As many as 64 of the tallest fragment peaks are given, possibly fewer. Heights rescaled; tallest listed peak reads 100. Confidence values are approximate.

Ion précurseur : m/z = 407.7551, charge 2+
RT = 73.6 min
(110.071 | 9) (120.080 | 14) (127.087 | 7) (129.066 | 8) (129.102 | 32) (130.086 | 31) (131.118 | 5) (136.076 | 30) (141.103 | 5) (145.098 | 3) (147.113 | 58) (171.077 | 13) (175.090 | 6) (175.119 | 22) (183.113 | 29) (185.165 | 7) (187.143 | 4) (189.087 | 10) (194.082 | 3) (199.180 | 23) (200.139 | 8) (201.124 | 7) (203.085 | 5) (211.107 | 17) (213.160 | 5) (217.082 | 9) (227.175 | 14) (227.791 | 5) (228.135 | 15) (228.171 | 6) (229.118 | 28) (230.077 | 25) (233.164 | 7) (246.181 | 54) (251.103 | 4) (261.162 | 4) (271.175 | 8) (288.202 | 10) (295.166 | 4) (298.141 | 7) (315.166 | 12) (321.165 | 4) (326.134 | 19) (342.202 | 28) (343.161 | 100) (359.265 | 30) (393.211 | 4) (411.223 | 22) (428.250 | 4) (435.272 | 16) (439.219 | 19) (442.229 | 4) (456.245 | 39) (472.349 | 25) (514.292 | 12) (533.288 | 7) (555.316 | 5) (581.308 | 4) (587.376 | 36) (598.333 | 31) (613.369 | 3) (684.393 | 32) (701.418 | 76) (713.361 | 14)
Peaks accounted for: 343.161 -> b3 | 701.418 -> y6 | 147.113 -> y1 | 246.181 -> y2 | 456.245 -> b4 | 587.376 -> y5 | 129.102 -> y1-H2O | 684.393 -> y6-NH3 | 130.086 -> y1-NH3 | 359.265 -> y3 | 229.118 -> int(DL) | 342.202 -> int(DLL) | 472.349 -> y4 | 230.077 -> int(ND) | 199.180 -> int(LL-CO) | 326.134 -> b3-NH3 | 439.219 -> b4-NH3 | 211.107 -> b2-NH3 | 228.135 -> b2 | 227.175 -> int(LL) | 315.166 -> a3 | 200.139 -> a2 | 201.124 -> int(DL-CO) | 185.165 -> int(LV-CO) | 228.171 -> y2-H2O | 213.160 -> int(LV) | 428.250 -> a4
Interpretation: LNDLLVK [confident]
Monoisotopic mass: 813.4960 Da; Bonds covered: 6 of 6

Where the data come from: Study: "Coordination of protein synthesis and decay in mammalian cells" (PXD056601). Species sampled: Mus musculus. The sample was digested using trypsin. These are HCD spectra acquired on Orbitrap Exploris 480.